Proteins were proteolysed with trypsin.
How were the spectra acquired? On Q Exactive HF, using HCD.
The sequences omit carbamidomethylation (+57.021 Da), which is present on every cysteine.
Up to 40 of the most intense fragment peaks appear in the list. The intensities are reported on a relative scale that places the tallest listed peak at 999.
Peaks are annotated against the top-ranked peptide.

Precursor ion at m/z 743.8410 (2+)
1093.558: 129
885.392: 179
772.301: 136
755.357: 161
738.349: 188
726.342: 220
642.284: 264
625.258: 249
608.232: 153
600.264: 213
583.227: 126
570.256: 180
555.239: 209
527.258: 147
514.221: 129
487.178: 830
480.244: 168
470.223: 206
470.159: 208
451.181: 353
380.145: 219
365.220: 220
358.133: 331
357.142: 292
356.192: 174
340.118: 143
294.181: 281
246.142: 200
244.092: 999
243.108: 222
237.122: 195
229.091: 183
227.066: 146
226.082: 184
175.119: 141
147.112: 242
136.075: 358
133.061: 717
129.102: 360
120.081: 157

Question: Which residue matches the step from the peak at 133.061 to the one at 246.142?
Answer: A gap of 113.081 fits leucine or isoleucine (L/I), residue mass 113.084.

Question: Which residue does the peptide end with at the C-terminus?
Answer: Asparagine, symbol N.

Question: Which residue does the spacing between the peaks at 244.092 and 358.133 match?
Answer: Delta = 114.041; match: asparagine (N) (residue mass 114.043).

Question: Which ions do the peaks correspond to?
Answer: 133.06 y1+, 226.08 b2-H2O+, 227.07 b2-NH3+, 229.09 internal NN, 243.11 internal QN, 244.09 b2+, 246.14 y2+, 356.19 y3-H2O+, 358.13 b3+, 470.16 b4-NH3+, 487.18 b4+, 583.23 b5-NH3+, 600.26 b5+, 755.36 y7-NH3+, 772.30 b7+, 885.39 b8+

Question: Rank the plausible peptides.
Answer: {"DQNEIDGLNNQIN": "99%"}

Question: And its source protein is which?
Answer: Putative immunoreactive 43 kDa antigen PG32 (PBR_2501, D8DZE1), residues 217 to 229.

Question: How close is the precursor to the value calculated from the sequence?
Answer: Theory gives m/z 743.8421; the error is then -1.4 ppm.

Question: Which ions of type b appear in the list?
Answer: b2, b3, b4, b5, b7 and b8.

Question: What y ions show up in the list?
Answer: y1 and y2.